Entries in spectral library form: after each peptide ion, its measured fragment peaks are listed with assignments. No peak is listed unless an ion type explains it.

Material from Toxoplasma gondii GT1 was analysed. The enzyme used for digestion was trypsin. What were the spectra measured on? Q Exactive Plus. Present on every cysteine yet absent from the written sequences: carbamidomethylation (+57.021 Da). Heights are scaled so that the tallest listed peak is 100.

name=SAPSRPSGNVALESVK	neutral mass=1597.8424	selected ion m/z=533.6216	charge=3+
|m/e|I(rel)|label|
|---:|---:|---:|
|129.102|39|y1-H2O|
|130.086|20|y1-NH3|
|131.081|89|a2|
|147.112|41|y1|
|159.076|48|b2|
|246.180|21|y2|
|333.213|21|y3|
|341.193|10|internal PSR|
|462.254|14|y4|
|480.932|31|y14+++|
|575.339|38|y5|
|646.378|39|y6|
|672.368|29|y13++|
|712.387|11|y14-NH3++|
|720.893|100|y14++|
Confidence in the match: 99%